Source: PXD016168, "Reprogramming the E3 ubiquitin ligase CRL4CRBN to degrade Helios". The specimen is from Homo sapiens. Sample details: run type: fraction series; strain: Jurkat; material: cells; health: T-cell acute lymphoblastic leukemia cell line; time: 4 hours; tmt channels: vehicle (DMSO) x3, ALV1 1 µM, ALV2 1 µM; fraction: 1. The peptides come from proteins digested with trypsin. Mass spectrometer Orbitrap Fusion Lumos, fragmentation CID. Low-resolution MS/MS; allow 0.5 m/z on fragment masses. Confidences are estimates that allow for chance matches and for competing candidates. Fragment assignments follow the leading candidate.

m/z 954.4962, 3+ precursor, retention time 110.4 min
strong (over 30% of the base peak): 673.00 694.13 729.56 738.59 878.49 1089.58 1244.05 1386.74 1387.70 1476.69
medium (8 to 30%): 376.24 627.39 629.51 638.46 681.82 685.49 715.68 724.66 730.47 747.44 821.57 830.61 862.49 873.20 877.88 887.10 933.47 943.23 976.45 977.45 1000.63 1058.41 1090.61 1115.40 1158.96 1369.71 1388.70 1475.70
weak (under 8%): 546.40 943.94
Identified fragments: 729.56: b12-H2O 2+, 1386.74: y11, 1387.70: y11 M+1, 694.13: y11 2+, 673.00: b11-H2O 2+, 738.59: b12 2+, 1244.05: b22 2+, 1476.69: b12 M+1, 1089.58: y8, 1475.70: b12, 976.45: y7, 1090.61: y8 M+1, 681.82: b11 2+, 1058.41: b18 2+, 638.46: b10 2+ or b4, 747.44: y5, 977.45: y7 M+1, 376.24: y1, 1115.40: b9 or b19 2+, 877.88: b15-H2O 2+, 1000.63: b17 2+, 1158.96: b20 2+, 887.10: b15 2+, 1369.71: y11-NH3, 821.57: b14-H2O 2+, 862.49: y6, 830.61: b14 2+, 943.94: b16 2+, 546.40: y3
Top candidate: (tmt)-SAIHSSESSC(cam)SLPSILNDNSGIK(tmt) (confident)
Calculated mass: 2860.4642 Da
Error: +0.9 ppm
Organism: Homo sapiens
Neutral mass: 2860.467 Da